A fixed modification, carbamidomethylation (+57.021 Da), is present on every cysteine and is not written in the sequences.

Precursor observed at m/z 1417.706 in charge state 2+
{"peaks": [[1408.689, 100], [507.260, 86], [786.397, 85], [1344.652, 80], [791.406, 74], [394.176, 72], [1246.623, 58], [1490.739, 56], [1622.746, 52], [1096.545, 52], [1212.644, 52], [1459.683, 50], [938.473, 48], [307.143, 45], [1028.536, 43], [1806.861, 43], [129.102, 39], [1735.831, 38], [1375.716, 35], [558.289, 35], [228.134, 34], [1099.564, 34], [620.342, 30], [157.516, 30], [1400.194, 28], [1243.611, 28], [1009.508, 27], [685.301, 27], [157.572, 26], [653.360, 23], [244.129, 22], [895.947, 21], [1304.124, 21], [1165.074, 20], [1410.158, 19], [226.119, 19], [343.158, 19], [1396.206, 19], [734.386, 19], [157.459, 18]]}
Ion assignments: 307.143 y2 +CK, 394.176 y3 +S, 507.260 y4 +L, 620.342 y5 +I, 734.386 y6 +N, 791.406 y7 +G, 938.473 y8 +F, 1009.508 y9 +A, 1096.545 y10 +S, 1243.611 y11 +F, 1344.652 y12 +T, 1459.683 y13 +D, 1622.746 y14 +Y, 1735.831 y15 +L, 1806.861 y16 +A, 1246.623 y22++, 1304.124 y23++ +D, 228.134 b2 +NL, 343.158 b3 +D, 558.289 b5 +KS, 786.397 b7 +ID, 1028.536 b9 +NK, 1099.564 b10 +A, 1212.644 b11 +L, 1375.716 b12 +Y, 1490.739 b13 +D, 129.102 y1-H2O, 653.360 b6-H2O, 1408.689 precursor-H2O++, 244.129 int. DK
Sequence: NLDKSIDNKALYDTFSAFGNILSCK [99%]
Molecular formula: C125H196N32O41S; Calculated mass: 2833.3956 Da; Bond coverage: 19 of 24

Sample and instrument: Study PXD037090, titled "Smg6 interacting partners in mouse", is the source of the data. The sample is from Mus musculus. Digestion: trypsin. Recorded with HCD fragmentation (instrument: LTQ Orbitrap Elite).